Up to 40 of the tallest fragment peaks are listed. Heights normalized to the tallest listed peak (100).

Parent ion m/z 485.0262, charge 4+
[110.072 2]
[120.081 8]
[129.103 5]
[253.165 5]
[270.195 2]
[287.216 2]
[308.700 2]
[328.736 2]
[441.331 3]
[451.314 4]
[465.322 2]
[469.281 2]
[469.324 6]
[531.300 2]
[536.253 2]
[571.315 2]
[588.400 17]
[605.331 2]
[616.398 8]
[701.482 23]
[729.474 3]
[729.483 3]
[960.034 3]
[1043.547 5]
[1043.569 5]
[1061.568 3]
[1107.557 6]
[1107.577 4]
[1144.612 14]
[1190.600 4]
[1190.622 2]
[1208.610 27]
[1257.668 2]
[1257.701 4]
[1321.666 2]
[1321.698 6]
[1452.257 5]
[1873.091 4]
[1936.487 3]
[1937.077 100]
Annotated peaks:
1937.08  precursor
1208.61  y10
701.48  a6
588.40  a5
1144.61  y10-CH4SO
616.40  b5
120.08  imm. F
1321.70  y11
1107.56  y9
469.32  b4
1043.57  y9-CH4SO
253.17  b2-NH3
451.31  b4-H2O
1190.60  y10-H2O
1257.70  y11-CH4SO
729.47  b6
441.33  a4
308.70  b5 2+
571.32  y5-CH4SO
270.20  b2
536.25  y4
Leading candidate: IRKAFITSTRQVVRDM[Oxidation]
Confidence: very likely, 90%
Calculated mass: 1936.0677 Da
Protein: Syntaxin-6 (STX6, O43752)
Location: 87-102
Species: Homo sapiens
Stretches of unproven order: I1-R2, K3-A4, S8-V12, V13-M16

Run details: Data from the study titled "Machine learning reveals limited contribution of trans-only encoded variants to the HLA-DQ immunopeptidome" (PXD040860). The sample comes from Homo sapiens. Recorded for this sample: run type: fraction series; strain: IHW09061; material: HLA-homozygous B lymphoblastoid cells; medium: RPMI with 15% fetal bovine serum and sodium pyruvate; extract: HLA-DQ-bound peptides (SPVL3 antibody affinity eluate); fraction: RP-HPLC fraction 20. These are peptides measured without any protease digest. The instrument in this experiment was TripleTOF 5600.